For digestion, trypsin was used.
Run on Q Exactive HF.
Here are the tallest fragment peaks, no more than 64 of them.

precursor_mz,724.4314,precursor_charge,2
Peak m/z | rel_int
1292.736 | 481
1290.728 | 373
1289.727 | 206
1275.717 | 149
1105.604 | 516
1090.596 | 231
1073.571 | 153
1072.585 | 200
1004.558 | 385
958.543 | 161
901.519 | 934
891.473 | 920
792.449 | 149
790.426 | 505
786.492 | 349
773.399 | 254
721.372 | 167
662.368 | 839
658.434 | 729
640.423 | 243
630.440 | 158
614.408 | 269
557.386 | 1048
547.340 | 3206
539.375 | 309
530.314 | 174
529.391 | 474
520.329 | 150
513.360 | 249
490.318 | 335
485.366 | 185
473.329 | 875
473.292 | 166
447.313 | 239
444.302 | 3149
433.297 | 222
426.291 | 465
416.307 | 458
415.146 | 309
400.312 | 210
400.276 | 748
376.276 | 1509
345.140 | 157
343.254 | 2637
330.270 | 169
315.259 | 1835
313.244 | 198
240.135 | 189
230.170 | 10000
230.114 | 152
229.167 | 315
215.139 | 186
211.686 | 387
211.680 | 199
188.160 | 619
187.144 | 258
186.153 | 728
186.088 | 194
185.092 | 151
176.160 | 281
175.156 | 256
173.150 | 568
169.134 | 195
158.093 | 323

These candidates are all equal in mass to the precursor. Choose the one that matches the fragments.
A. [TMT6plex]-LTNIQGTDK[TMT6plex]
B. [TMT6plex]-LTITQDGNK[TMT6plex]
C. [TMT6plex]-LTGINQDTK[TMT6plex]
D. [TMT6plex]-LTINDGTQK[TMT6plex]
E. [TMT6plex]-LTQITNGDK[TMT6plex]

Choice B, [TMT6plex]-LTITQDGNK[TMT6plex].

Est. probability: 99%
Peak assignments: {"internal TI-CO": 187.144, "internal TI": 215.139, "internal TQ": 230.114, "intact tag": 230.170, "a1": 315.259, "b1": 343.254, "internal TQD": 345.140, "y1": 376.276, "a2": 416.307, "b2-H2O": 426.291, "b2": 444.302, "y2-NH3": 473.292, "y2": 490.318, "a3": 529.391, "y3-NH3": 530.314, "b3-H2O": 539.375, "y3": 547.340, "b3": 557.386, "a4": 630.440, "b4-H2O": 640.423, "b4": 658.434, "y4": 662.368, "y5-NH3": 773.399, "b5": 786.492, "y5": 790.426, "y6": 891.473, "b6": 901.519, "b7": 958.543, "y7": 1004.558, "b8": 1072.585, "y8": 1105.604}